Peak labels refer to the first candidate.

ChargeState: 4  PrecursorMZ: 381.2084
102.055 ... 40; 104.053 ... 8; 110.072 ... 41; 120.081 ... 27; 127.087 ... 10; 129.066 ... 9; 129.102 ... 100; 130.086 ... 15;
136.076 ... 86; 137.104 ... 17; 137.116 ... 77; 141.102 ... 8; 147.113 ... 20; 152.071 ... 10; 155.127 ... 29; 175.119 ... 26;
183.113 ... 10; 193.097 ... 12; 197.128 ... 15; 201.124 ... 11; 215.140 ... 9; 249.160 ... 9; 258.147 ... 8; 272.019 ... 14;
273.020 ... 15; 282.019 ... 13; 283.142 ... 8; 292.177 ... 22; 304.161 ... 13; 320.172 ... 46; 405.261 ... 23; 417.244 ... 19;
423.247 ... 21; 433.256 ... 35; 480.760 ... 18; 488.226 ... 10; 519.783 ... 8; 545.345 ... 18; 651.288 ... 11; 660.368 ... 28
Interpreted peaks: 175.12 (y1 +R); 304.16 (y2 +E); 417.24 (y3 +L); 545.35 (y4 +K); 660.37 (y5 +D); 423.25 (y7++ +GK); 480.76 (y8++ +N[Deamidated]); 320.17 (b2 +RY); 433.26 (b3 +L); 292.18 (a2); 405.26 (a3); 102.06 (E immonium); 136.08 (Y immonium)
Sequences that fit:
- RYLEN[Deamidated]GKDKLER - near certain
Mods: deamidation on N5
Elemental formula: C65H108N20O22
Error: +6.4 ppm
Bond coverage: 9 of 11
From protein: HLA class I histocompatibility antigen, B alpha chain (HLA-B, P01889)
Precursor neutral mass: 1520.804 Da
Residues the ladder does not order: R1-Y2, G6-K7

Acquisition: Species of origin: Homo sapiens. The sample: material: breast tumour tissue (FFPE) spiked with super-SILAC mix. Protein digestion was performed with trypsin. Fragment ions were generated by HCD.